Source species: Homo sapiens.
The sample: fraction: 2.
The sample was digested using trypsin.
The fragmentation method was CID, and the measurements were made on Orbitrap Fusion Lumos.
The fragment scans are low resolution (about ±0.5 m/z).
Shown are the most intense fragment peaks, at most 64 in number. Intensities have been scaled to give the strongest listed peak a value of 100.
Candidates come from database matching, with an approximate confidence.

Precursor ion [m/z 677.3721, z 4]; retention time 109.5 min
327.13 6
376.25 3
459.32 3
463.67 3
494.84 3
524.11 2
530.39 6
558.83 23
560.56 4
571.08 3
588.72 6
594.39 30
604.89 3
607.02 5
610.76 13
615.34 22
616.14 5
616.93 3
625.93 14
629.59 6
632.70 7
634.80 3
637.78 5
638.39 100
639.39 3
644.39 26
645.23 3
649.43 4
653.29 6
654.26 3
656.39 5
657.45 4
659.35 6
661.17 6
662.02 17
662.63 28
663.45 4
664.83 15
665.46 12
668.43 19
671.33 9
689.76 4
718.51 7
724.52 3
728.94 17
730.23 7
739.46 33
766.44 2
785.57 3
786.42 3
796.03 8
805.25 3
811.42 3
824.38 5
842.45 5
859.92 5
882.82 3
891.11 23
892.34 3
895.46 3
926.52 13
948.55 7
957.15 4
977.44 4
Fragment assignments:
739.46: b11^2
594.39: y14^3
891.11: y14^2
558.83: y8^2
615.34: y9^2
728.94: y11^2
662.02: y16^3
664.83: y10^2
625.93: b9^2
926.52: b6
796.03: b12^2
948.55: y15^2
653.29: b3
376.25: y1
785.57: y12^2
811.42: b5
654.26: b3+i
724.52: b4
Candidate: [TMT6plex]-YLM[Oxidation]ASDPNLQVLGAAYIQHK[TMT6plex], near certain
Modified residues: a TMT 6/10/11-plex tag on the N-terminus, oxidation on M3 and a TMT 6/10/11-plex tag on K20 | Calculated mass: 2705.4617 Da | Mass error: -0.9 ppm | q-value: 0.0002 | Residues the ladder does not order: Y1-M3, P7-N8, G13-H19